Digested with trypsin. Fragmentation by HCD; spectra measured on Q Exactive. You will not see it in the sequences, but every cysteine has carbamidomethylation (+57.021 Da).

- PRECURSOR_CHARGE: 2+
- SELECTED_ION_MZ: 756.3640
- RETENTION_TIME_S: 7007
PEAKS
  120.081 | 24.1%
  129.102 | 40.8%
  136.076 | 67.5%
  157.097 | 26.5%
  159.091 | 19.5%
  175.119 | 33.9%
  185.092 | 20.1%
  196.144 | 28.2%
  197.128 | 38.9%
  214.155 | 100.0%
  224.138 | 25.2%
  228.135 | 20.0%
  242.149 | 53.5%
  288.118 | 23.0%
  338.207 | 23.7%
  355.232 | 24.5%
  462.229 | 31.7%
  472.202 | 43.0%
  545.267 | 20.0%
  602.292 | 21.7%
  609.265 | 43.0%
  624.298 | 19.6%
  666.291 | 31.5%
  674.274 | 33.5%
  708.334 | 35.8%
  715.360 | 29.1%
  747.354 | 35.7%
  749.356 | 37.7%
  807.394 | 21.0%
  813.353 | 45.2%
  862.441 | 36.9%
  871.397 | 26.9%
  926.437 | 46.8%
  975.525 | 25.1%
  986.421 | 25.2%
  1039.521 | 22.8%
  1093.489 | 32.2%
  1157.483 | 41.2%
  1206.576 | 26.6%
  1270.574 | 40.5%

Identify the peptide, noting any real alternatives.
1) QLLGNDYVM[+15.9949]ASER - near certain, 99%

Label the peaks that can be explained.
Y immonium at 136.076 | y1 at 175.119 | a2 at 214.155 | b2-H2O at 224.138 | b2 at 242.149 | internal ASE at 288.118 | b3-NH3 at 338.207 | b3 at 355.232 | y4 at 462.229 | y5-CH4SO at 545.267 | y5 at 609.265 | b6-NH3 at 624.298 | y6 at 708.334 | precursor-H2O++ at 747.354 | y7-CH4SO at 807.394 | y7 at 871.397 | y8 at 986.421 | y10-CH4SO at 1093.489 | y10 at 1157.483 | y11-CH4SO at 1206.576 | y11 at 1270.574

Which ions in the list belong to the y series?
y1, y4, y5, y6, y7, y8, y10 and y11.

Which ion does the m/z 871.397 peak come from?
Assignment for m/z 871.397: y7, i.e. the last 7 residues (YVMASER), charge 1+.

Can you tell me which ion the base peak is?
The identity of the m/z 214.155 peak is a2: the first 2 residues (QL), charge 1+, minus CO.